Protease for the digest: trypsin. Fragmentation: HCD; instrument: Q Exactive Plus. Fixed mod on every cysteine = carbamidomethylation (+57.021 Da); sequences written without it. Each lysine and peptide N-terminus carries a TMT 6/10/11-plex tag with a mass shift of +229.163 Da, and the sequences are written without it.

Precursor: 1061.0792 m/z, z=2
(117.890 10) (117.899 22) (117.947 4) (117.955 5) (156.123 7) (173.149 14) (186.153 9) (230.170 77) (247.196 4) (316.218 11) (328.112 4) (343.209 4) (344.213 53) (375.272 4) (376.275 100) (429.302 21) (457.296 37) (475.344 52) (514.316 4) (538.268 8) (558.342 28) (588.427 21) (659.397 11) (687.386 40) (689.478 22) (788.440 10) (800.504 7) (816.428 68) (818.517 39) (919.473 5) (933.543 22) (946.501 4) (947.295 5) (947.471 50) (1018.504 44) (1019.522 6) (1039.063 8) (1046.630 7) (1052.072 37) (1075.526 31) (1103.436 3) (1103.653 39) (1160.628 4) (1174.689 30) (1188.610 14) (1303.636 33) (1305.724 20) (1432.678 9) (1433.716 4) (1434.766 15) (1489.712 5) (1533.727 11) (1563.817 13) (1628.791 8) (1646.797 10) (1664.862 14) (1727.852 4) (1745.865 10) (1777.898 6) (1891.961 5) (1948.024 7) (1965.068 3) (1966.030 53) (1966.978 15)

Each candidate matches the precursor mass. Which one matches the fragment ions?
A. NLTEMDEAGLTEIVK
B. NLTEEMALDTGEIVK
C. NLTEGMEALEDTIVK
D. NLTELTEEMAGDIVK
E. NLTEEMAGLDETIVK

Chosen: E (NLTEEMAGLDETIVK). Totals of matched b and y ions: 15 for A, 19 for B, 19 for C, 13 for D and 27 for E.

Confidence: very high, 99%
Matched peaks: 230.170 -> tag ion | 316.218 -> a1 | 344.213 -> b1 | 376.275 -> y1 | 429.302 -> a2 | 457.296 -> b2 | 475.344 -> y2 | 558.342 -> b3 | 588.427 -> y3 | 687.386 -> b4 | 689.478 -> y4 | 800.504 -> y5-H2O | 816.428 -> b5 | 818.517 -> y5 | 919.473 -> a6 | 933.543 -> y6 | 947.471 -> b6 | 1018.504 -> b7 | 1046.630 -> y7 | 1052.072 -> p-H2O++ | 1075.526 -> b8 | 1103.653 -> y8 | 1174.689 -> y9 | 1188.610 -> b9 | 1303.636 -> b10 | 1305.724 -> y10 | 1432.678 -> b11 | 1434.766 -> y11 | 1533.727 -> b12 | 1563.817 -> y12 | 1628.791 -> b13-H2O | 1646.797 -> b13 | 1664.862 -> y13 | 1745.865 -> b14